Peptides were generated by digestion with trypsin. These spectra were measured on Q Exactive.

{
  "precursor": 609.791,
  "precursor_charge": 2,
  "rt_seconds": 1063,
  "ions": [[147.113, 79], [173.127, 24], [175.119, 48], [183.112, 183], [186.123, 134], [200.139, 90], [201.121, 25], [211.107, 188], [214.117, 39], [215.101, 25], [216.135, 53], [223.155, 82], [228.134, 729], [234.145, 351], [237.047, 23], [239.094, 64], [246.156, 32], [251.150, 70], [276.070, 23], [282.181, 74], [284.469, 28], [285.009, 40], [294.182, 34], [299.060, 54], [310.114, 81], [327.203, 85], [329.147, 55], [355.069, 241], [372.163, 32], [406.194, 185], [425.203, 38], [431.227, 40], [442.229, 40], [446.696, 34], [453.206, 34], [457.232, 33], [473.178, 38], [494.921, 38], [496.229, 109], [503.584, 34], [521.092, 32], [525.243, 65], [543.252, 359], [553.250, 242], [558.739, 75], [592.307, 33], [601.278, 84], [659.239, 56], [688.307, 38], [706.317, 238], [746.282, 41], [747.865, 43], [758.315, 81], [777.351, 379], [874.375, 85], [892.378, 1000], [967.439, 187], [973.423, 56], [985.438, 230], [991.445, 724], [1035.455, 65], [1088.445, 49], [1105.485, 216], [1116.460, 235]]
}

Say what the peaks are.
{"147.113": "y1 +K", "234.145": "y2 +S", "406.194": "y4 +GD", "543.252": "y5 +H", "706.317": "y6 +Y", "777.351": "y7 +A", "892.378": "y8 +D", "446.696": "y8++", "991.445": "y9 +V", "496.229": "y9++", "1105.485": "y10 +N", "553.250": "y10++", "228.134": "b2 +LN", "327.203": "b3 +V", "442.229": "b4 +D", "985.438": "b9", "216.135": "y2-H2O", "525.243": "y5-H2O", "688.307": "y6-H2O", "874.375": "y8-H2O", "211.107": "b2-NH3", "425.203": "b4-NH3", "967.439": "b9-H2O", "200.139": "a2", "601.278": "precursor-NH3++", "186.123": "internal-NV-CO", "214.117": "internal-NV", "215.101": "internal-VD", "310.114": "internal-HGD", "329.147": "internal-NVD", "473.178": "internal-YHGD"}

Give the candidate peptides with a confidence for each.
  LNVDAYHGDSK, very high

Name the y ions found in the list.
y1, y2, y4, y5, y6, y7, y8, y9 and y10.

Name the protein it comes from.
Ricin B-like lectin EULS3 (EULS3, Q945P1), residues 279 to 289 (not unique: other genes encoding it, 2).